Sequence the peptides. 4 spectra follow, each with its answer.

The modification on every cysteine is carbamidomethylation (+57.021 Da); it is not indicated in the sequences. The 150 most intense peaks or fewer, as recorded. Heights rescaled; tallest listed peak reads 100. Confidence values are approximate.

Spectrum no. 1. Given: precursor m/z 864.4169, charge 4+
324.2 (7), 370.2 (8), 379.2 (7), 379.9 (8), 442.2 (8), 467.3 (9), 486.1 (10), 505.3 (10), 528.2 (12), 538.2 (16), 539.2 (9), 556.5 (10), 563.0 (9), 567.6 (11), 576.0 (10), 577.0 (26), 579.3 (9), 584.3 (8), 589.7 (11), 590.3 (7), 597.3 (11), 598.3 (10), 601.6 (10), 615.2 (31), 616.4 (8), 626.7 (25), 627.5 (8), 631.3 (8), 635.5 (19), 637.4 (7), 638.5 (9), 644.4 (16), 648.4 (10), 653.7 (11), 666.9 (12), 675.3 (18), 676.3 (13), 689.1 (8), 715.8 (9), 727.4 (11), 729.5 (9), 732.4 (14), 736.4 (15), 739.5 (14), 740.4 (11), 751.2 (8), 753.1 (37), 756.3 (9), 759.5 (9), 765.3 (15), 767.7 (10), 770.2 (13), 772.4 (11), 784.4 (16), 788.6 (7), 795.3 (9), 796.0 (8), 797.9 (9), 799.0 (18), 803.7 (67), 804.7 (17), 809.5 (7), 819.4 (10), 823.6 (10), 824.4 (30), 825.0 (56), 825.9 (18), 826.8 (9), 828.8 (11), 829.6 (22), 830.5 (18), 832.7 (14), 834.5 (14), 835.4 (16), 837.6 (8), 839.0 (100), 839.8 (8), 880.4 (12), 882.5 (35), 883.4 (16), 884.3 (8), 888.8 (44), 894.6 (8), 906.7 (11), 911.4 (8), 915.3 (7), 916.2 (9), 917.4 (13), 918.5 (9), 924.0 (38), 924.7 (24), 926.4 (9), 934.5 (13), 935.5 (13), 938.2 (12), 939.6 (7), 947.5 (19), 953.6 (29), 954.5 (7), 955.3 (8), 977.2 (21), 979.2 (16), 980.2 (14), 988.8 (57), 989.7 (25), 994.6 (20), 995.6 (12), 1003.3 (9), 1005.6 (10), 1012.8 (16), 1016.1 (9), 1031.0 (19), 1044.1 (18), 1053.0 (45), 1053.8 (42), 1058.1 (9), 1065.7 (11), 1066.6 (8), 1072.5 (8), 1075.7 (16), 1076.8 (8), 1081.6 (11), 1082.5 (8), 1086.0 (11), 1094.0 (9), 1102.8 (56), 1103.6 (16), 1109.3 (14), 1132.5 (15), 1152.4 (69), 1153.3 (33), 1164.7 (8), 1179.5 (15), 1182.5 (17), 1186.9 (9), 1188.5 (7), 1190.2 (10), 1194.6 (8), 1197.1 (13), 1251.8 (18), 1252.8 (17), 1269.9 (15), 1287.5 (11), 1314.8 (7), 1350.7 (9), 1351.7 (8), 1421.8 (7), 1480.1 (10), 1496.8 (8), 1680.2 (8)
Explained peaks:
- 788.6: y8
- 917.4: y9
- 753.1: y14 2+
- 803.7: y15 2+
- 839.0: y16 2+
- 888.8: y17 2+
- 924.0: y18 2+
- 988.8: y19 2+
- 1053.0: y20 2+
- 1102.8: y21 2+
- 486.1: b5
- 615.2: b6
- 882.5: b9
- 953.6: b10
- 1081.6: b11
- 1350.7: b14
- 1269.9: b25 2+
- 584.3: y6-H2O
- 597.3: b6-H2O
- 1152.4: b12 or y22 2+
- 1251.8: y24 2+ or b13
- 1287.5: y25 2+ or y12-NH3
- 616.4: b6 isotope
- 883.4: b9 isotope
- 918.5: y9 isotope
- 954.5: b10 isotope
- 1082.5: b11 isotope
- 1351.7: b14 isotope
Shortlist: {"AQSAQEPAVAQAVVEEAVATEAEEEEEGAKQAGK": "90%"}
Modified residues: none; Elemental formula: C143H232N40O59; Calculated monoisotopic mass: 3453.6383 Da; Matched intensity: 33%; Bond coverage: 15 of 33

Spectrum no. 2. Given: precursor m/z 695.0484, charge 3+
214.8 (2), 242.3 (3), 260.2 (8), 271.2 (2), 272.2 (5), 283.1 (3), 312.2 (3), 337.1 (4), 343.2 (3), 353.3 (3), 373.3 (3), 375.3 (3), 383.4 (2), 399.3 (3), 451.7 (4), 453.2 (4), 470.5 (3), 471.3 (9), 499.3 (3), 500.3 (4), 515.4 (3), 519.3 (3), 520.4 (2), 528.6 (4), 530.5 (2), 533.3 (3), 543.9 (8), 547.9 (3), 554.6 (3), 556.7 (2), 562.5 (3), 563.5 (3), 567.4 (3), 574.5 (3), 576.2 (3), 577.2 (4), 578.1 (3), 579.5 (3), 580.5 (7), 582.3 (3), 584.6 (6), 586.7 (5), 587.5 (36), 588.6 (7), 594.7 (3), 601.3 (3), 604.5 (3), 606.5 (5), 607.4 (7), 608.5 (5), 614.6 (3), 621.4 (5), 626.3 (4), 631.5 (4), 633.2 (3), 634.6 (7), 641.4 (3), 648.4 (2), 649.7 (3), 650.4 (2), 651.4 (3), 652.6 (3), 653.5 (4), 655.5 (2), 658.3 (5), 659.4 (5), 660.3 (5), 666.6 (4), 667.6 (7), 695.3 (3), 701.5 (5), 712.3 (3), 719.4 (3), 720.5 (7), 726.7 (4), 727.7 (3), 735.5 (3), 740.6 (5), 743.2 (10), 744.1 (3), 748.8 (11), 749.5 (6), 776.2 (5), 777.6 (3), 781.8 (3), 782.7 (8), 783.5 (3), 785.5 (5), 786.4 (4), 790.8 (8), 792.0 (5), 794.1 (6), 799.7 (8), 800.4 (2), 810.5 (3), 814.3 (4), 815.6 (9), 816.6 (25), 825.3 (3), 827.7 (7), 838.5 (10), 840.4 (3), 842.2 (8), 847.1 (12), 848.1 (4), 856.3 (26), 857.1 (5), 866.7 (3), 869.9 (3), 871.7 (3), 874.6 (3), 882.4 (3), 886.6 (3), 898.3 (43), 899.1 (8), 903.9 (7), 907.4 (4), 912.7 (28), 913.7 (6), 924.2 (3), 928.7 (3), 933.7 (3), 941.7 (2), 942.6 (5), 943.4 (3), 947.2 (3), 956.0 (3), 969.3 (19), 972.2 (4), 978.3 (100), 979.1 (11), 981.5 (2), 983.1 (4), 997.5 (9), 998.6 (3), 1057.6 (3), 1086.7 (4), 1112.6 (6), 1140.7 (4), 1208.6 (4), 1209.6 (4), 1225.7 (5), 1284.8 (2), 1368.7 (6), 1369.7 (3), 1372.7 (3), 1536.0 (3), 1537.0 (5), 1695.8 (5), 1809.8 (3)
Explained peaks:
- 260.2: y2
- 373.3: y3
- 587.5: y5
- 815.6: y7
- 1086.7: y9
- 543.9: y9 2+
- 743.2: y13 2+
- 816.6: y14 2+
- 898.3: y15 2+
- 978.3: y16 2+
- 712.3: b5
- 882.4: b7
- 997.5: b8
- 748.8: b12 2+
- 856.3: b14 2+
- 912.7: b15 2+
- 847.1: b14-H2O 2+
- 969.3: b16 2+ or y16-H2O 2+
- 588.6: y5 isotope
- 998.6: b8 isotope
Shortlist: {"KCYFLGIDRDIDTLILK": "99%"}
Modified residues: only the fixed ones; Elemental formula: C95H155N23O27S; Calculated monoisotopic mass: 2082.1183 Da; Matched intensity: 41%; Bond coverage: 11 of 16

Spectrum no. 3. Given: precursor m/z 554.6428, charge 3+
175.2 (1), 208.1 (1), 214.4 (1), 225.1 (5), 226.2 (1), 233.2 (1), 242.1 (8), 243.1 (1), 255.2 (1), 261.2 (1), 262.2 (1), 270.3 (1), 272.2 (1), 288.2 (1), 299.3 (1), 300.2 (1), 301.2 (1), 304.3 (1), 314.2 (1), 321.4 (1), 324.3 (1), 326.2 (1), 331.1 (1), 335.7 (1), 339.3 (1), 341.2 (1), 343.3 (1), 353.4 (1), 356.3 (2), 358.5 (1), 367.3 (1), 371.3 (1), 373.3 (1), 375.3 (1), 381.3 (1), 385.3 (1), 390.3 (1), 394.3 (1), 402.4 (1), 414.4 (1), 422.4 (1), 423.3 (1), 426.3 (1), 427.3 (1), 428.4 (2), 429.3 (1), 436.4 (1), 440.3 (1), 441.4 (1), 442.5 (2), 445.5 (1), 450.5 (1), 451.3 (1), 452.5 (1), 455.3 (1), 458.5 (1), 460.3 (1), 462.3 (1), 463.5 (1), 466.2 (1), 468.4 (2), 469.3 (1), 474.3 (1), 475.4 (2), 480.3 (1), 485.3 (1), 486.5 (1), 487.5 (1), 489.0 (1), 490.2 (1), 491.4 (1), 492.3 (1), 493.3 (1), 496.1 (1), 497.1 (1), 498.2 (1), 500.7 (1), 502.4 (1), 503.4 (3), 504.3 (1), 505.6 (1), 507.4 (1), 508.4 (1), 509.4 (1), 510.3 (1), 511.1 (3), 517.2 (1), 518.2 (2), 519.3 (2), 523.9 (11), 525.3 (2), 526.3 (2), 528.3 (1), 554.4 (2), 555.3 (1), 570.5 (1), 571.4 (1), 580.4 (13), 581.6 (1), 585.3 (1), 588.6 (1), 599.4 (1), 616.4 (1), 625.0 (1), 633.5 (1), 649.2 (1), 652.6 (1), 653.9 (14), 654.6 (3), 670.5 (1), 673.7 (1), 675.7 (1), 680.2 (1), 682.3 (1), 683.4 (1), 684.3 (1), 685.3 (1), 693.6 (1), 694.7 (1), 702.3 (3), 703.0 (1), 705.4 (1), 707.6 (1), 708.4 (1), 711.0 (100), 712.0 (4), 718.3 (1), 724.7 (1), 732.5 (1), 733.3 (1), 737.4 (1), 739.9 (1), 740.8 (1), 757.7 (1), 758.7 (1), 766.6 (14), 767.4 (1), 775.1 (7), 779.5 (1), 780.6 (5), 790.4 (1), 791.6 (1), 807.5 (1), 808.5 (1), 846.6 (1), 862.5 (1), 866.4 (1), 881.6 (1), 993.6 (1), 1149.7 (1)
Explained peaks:
- 442.5: y7 2+
- 523.9: y8 2+
- 580.4: y9 2+
- 653.9: y10 2+
- 711.0: y11 2+
- 775.1: y12 2+
- 242.1: b2
- 356.3: b3
- 503.4: b4
- 225.1: b2-NH3
- 475.4: a4
- 504.3: b4 isotope
Shortlist: {"LQNFLYNVLERPR": "99%"}
Modified residues: none; Elemental formula: C76H120N22O20; Calculated monoisotopic mass: 1660.9049 Da; Matched intensity: 57%; Bond coverage: 6 of 12

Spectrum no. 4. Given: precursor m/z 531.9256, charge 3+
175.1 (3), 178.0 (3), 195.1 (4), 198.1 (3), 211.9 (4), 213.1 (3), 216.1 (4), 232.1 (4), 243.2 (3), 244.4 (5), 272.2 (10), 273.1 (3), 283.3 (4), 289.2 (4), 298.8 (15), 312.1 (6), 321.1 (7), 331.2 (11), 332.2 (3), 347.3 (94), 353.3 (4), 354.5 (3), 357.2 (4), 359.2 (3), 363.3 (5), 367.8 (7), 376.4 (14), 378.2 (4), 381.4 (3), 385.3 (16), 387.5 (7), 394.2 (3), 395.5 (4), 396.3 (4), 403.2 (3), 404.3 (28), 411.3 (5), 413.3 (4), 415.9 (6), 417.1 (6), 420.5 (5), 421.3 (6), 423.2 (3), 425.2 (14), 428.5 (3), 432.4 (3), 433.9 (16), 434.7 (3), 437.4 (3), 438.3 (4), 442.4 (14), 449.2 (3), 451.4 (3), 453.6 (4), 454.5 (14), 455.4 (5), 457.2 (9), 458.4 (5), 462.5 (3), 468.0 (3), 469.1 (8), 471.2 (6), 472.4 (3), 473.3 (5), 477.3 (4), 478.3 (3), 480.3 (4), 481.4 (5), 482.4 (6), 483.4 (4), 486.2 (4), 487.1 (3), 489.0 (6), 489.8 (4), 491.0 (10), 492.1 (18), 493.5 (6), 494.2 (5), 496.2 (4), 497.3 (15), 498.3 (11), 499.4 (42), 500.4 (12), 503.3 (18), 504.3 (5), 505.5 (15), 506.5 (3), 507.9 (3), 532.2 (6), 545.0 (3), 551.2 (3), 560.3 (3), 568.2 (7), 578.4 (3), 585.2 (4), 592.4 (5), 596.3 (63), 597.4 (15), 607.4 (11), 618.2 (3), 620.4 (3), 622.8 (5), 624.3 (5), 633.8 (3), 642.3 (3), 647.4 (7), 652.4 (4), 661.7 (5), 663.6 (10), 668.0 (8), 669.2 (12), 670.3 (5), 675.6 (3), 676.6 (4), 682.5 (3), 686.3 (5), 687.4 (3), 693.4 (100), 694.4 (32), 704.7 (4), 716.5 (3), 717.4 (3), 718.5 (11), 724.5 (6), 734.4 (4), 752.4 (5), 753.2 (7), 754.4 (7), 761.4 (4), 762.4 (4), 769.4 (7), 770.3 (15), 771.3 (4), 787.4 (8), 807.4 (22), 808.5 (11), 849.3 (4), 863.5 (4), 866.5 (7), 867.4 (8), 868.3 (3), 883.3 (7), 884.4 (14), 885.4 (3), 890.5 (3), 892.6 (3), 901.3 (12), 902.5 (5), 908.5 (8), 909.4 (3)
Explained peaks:
- 331.2: y3
- 499.4: y5
- 596.3: y6
- 298.8: y6 2+
- 693.4: y7
- 347.3: y7 2+
- 807.4: y8
- 404.3: y8 2+
- 908.5: y9
- 505.5: y10 2+
- 243.2: b3
- 357.2: b4
- 471.2: b5
- 585.2: b6
- 686.3: b7
- 787.4: b8
- 901.3: b9
- 669.2: b7-NH3
- 770.3: b8-NH3
- 884.4: b9-NH3
- 442.4: b9-H2O 2+
- 385.3: b8-H2O 2+ or y4-NH3
- 500.4: y5 isotope
- 597.4: y6 isotope
- 670.3: b7-NH3 isotope
- 687.4: b7 isotope
- 694.4: y7 isotope
- 771.3: b8-NH3 isotope
- 808.5: y8 isotope
- 885.4: b9-NH3 isotope
- 902.5: b9 isotope
- 909.4: y9 isotope
Shortlist: {"GANNNNTTNPPPAPSK": "99%"}
Modified residues: none; Elemental formula: C65H104N22O25; Calculated monoisotopic mass: 1592.7543 Da; Matched intensity: 49%; Bond coverage: 10 of 15

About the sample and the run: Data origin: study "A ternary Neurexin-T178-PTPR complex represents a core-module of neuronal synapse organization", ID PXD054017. The study's record names Mus musculus and Rattus norvegicus. Experimental condition: material: brain membrane fraction; treatment: affinity purification with anti-NRX1-3; method: Orbitrap Elite, CID top10. Digestion enzyme: trypsin. The fragment scans are low resolution (about ±0.5 m/z).